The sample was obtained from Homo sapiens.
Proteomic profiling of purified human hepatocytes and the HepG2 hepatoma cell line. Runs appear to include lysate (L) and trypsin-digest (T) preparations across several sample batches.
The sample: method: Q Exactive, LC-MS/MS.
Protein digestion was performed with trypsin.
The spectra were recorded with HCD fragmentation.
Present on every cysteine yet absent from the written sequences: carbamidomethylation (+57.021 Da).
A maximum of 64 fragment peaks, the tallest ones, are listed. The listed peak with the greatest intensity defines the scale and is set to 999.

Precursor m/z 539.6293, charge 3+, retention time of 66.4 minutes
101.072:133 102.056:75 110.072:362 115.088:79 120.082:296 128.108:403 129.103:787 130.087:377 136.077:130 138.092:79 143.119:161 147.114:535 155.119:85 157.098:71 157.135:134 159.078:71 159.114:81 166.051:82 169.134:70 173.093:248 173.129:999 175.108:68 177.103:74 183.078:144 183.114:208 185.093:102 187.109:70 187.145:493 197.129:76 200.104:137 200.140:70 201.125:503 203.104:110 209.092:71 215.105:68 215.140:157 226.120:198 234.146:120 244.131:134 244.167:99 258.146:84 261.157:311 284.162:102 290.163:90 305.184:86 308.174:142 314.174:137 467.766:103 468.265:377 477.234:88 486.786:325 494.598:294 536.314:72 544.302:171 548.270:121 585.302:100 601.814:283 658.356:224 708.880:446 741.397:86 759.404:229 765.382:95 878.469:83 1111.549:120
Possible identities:
1. VTTLDNGLRVASQ(+0.98)NK (65%)
2. VTTLDN(+0.98)GLRVASQNK (30%)
Localization is not certain.
Source protein: Mitochondrial-processing peptidase subunit alpha (PMPCA, Q10713) | Protein positions: 69-83 | Protein's organism: Homo sapiens | Neutral mass: 1615.866 Da
Matched peaks for the leading candidate: a(2) = 173.129 | y(1)-H2O = 129.103 | y(1) = 147.114 | b(2) = 201.125 | y(13)^2 = 708.880 | y(1)-NH3 = 130.087 | y(2) = 261.157 | y(11)^2 = 601.814 | y(14)^2 = 759.404 | y(12)^2 = 658.356 | b(2)-H2O = 183.114 | y(10)^2 = 544.302 | y(2)-NH3 = 244.131 | y(5) = 548.270 | b(3)-H2O = 284.162 | y(4) = 477.234 | int(VAS) = 258.146